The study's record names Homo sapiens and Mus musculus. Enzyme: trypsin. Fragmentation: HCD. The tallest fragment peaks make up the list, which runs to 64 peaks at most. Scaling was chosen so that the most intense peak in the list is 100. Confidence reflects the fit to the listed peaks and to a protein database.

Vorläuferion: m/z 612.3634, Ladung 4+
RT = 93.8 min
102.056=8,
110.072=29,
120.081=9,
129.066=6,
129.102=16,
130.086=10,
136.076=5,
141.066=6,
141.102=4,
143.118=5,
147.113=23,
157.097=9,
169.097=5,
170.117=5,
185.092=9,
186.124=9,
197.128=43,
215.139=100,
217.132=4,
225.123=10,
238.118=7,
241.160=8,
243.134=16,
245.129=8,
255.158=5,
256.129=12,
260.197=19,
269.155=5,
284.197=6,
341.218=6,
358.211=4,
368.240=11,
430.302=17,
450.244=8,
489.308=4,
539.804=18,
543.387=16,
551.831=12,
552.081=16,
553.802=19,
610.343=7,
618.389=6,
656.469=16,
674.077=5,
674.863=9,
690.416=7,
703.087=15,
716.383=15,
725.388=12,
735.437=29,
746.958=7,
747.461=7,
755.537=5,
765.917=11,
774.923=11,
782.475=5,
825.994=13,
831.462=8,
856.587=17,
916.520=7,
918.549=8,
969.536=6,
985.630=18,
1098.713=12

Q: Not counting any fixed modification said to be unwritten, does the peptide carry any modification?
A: Yes, carbamidomethylation on K7.

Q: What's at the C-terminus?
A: K = lysine.

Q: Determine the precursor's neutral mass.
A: 2445.424 Da, calculated as (m/z − 1.00728) × 4.

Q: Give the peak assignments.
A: 147.113 [y1 +K], 260.197 [y2 +L], 430.302 [y4 +GL], 543.387 [y5 +L], 656.469 [y6 +I], 755.537 [y7 +V], 856.587 [y8 +T], 985.630 [y9 +E], 1098.713 [y10 +L], 618.389 [y11^2 +H], 690.416 [y13^2 +SG], 746.958 [y14^2 +L], 782.475 [y15^2 +A], 825.994 [y16^2 +S], 918.549 [y17^2 +K[Carbamidomethyl]], 674.077 [y19^3 +AL], 703.087 [y20^3 +S], 735.437 [y21^3 +P], 551.831 [y21^4], 243.134 [b2 +EL], 674.863 [b13^2], 450.244 [b13^3], 129.102 [y1-H2O], 130.086 [y1-NH3], 225.123 [b2-H2O], 102.056 [a1], 215.139 [a2], 157.097 [int. PS-CO], 185.092 [int. PS], 238.118 [int. PSA-H2O], 256.129 [int. PSA], 284.197 [int. ILG], 110.072 [imm. H], 552.081 [y21^4 13C], 747.461 [y14^2 13C]

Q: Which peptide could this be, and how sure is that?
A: ELPSALK[Carbamidomethyl]SALSGHLETVILGLLK
Probability: 0.85